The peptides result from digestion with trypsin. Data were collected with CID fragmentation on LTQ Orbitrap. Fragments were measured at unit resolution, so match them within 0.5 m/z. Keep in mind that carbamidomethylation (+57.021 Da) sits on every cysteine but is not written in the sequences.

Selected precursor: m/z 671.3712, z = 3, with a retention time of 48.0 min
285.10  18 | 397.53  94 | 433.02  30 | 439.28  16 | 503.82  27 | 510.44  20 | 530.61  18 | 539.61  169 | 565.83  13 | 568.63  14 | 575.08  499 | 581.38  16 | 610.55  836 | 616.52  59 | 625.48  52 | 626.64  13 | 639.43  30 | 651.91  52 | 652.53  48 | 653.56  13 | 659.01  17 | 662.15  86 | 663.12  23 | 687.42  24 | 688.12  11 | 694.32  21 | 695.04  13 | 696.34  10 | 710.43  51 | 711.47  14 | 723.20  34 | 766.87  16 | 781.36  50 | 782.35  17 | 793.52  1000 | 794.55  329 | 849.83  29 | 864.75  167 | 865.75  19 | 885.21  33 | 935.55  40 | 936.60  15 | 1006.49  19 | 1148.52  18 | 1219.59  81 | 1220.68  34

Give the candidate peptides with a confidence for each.
AAAAPVSAAAPQAAAPAPAAAAPK
Posterior probability: 0.99

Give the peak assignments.
397.53 [y9^2], 433.02 [y10^2], 539.61 [b13^2], 575.08 [b14^2], 610.55 [b15^2], 616.52 [y14^2], 625.48 [y7], 626.64 [y7 13C], 639.43 [b8], 651.91 [y15^2], 687.42 [y16^2], 694.32 [b17^2], 710.43 [b9], 711.47 [b9 13C], 723.20 [y17^2], 781.36 [b10], 782.35 [b10 13C], 793.52 [y9], 794.55 [y9 13C], 864.75 [y20^2], 885.21 [b22^2], 1219.59 [b15], 1220.68 [b15 13C]